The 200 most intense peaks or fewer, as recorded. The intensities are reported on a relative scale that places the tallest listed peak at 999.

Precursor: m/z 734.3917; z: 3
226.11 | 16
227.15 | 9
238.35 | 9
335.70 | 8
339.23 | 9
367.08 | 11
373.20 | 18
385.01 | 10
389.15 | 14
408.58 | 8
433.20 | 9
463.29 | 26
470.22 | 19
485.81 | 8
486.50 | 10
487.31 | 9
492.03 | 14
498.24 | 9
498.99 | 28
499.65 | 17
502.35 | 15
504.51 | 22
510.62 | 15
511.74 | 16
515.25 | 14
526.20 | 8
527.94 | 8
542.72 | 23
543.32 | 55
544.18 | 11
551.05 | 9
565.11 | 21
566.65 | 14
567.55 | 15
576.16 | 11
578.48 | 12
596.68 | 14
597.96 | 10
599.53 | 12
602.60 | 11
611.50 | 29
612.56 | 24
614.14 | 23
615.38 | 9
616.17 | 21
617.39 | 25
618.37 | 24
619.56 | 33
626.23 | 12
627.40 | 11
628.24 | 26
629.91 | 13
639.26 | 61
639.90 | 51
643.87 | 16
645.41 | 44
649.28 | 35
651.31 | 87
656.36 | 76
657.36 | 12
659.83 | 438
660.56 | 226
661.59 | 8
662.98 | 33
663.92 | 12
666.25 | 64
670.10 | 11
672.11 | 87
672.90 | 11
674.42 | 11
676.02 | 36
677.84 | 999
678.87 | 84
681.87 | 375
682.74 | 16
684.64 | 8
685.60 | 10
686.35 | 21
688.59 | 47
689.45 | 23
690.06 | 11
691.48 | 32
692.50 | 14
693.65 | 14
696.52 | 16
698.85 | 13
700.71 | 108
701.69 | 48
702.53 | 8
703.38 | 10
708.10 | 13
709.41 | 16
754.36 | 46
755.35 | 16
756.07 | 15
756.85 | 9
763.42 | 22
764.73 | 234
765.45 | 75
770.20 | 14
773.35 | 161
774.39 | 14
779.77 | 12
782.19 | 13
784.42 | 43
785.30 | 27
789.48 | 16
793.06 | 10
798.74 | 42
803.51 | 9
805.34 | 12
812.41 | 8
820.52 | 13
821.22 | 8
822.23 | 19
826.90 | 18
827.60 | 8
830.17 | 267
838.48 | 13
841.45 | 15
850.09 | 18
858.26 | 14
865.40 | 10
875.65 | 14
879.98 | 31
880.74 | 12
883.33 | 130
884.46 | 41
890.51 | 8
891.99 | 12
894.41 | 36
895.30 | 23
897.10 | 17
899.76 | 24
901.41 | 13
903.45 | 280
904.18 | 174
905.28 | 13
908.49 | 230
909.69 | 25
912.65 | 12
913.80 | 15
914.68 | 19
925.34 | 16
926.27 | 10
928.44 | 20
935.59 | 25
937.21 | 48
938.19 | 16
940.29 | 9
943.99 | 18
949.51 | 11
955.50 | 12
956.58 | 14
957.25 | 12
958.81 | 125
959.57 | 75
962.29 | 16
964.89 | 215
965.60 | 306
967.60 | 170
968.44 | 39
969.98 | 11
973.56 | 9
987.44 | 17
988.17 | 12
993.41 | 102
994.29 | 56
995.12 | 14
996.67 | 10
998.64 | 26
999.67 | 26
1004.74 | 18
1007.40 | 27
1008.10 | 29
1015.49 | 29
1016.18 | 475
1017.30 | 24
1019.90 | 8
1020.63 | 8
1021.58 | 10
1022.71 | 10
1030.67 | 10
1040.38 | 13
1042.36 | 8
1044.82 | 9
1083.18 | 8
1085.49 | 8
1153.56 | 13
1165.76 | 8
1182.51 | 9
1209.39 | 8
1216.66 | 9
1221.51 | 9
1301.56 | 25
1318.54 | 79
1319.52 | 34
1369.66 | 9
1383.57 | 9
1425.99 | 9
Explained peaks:
y5	617.39
y6	754.36
y7	883.33
y13++	773.35
y14++	830.17
y15++	903.45
y16++	967.60
y17++	1016.18
y17+++	677.84
b4	543.32
b5	656.36
b6	784.42
b5-NH3	639.26
a5	628.24
y11++ or b11++	659.83
y12-NH3++ or y12-H2O++	700.71
y13-NH3++ or y13-H2O++	764.73
y16-NH3++ or y16-H2O++	958.81
b4 isotope	544.18
b5 isotope	657.36
y6 isotope	755.35
b6 isotope	785.30
y7 isotope	884.46
Matches: {"(cam)-LPQFLQVPSNHEHIEVTR": "probable, 85%"}
Chemical formula: C98H153N29O29; Theoretical neutral mass: 2200.1389 Da; Precursor error: +6.5 ppm; Explained intensity: 44%; Protein match: Ryanodine receptor 2 (Ryr2, E9Q401); Species: Mus musculus; Observed mass: 2200.153 Da; Order taken from the database: V7-H11, I14-R18

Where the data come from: The sample was taken from Mus musculus. Conditions of this sample: material: heart ventricle lysate. Proteins were subjected to digestion with trypsin. Fragment spectra were generated by CID and measured on LTQ Orbitrap Discovery. Low-resolution MS/MS; allow 0.5 m/z on fragment masses.